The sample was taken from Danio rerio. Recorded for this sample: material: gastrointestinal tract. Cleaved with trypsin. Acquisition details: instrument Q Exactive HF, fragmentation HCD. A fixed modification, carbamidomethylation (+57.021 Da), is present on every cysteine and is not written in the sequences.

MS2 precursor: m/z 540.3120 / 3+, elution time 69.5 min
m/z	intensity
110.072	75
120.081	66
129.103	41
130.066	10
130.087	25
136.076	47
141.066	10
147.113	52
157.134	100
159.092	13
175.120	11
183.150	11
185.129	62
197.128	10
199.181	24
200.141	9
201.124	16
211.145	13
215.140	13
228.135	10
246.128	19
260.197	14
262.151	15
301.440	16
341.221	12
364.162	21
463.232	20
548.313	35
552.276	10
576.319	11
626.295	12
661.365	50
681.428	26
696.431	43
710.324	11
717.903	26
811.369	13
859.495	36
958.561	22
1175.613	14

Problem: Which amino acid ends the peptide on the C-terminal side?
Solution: Lysine (K).

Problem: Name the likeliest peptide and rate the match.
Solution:
1. ALLPEHVYPPELIK (99%)

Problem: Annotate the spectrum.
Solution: 110.072 [imm H]; 129.103 [y1-H2O+]; 130.087 [y1-NH3+]; 136.076 [imm Y]; 147.113 [y1+]; 157.134 [a2+]; 183.150 [int. LP-CO]; 185.129 [b2+]; 211.145 [int. LP]; 260.197 [y2+]; 364.162 [int. PEH]; 463.232 [int. PEHV]; 548.313 [y9++]; 626.295 [int. PEHVY]; 661.365 [b6+]; 696.431 [y6+]; 717.903 [y12++]; 859.495 [y7+]; 958.561 [y8+]

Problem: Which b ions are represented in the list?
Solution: b2 and b6.